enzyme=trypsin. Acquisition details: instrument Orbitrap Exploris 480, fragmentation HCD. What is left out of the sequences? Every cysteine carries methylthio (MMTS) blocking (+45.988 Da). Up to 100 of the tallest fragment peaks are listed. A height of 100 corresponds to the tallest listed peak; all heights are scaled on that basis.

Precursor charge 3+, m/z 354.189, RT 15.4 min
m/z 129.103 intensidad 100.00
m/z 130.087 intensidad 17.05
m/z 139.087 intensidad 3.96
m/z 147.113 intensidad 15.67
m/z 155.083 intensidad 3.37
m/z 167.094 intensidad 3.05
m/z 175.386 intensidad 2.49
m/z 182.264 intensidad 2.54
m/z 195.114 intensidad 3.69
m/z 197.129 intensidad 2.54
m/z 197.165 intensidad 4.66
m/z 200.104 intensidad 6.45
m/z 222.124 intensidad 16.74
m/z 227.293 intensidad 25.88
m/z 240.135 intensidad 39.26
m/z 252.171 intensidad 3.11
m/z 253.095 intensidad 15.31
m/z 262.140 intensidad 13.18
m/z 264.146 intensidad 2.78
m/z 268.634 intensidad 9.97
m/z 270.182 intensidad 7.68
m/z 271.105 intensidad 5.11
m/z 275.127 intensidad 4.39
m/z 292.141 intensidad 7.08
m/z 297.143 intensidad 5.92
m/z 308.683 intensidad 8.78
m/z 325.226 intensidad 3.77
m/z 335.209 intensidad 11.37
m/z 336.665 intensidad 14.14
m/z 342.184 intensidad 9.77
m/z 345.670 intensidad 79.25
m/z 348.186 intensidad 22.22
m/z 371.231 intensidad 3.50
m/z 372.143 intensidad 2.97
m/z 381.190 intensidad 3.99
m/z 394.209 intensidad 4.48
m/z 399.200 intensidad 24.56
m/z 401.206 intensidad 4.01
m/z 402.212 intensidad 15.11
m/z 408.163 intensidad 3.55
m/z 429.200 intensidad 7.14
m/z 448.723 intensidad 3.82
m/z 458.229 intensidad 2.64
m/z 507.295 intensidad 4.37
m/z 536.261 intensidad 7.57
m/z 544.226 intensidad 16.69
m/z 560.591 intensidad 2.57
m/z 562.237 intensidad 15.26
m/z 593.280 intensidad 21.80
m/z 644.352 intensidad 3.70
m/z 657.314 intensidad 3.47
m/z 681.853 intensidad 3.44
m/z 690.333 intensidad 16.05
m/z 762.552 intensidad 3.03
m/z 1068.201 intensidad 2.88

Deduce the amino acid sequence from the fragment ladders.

The 3+ precursor ion, m/z 354.189, has neutral mass 1059.545 Da.

In the y series, reading runs from the C-terminus and begins at water plus a proton (19.018):
y1 147.113: +128.095 = K
y2 262.140: +115.027 = D
y3 399.200: +137.060 = H
y4 536.261: +137.061 = H
y5 593.280: +57.019 = G
y6 690.333: +97.053 = P
End of the y ladder to MH+: 370.22 = a gap (residues unknown)

From these steps alone: [370.22 Da]PGHHDK.

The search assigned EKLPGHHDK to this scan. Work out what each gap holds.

370.22 Da is EKL, whose residues add up to 370.222.
Its calculated mass is 1059.546 Da, and the precursor gives 1059.545.

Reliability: 0.99
Labelled peaks: y1-H2O at 129.103, y1-NH3 at 130.087, y1 at 147.113, internal-PG at 155.083, y3++ at 200.104, b2-H2O at 240.135, internal-HD at 253.095, y2 at 262.140, y4++ at 268.634, internal-HH at 275.127, internal-PGH at 292.141, y5++ at 297.143, y6-H2O++ at 336.665, y6++ at 345.670, p-H2O+++ at 348.186, b3 at 371.231, y3-H2O at 381.190, y3 at 399.200, y7++ at 402.212, internal-PGHH at 429.200, b8-H2O++ at 448.723, b5-H2O at 507.295, y4 at 536.261, internal-PGHHD at 544.226, y5 at 593.280, b6-H2O at 644.352, y6 at 690.333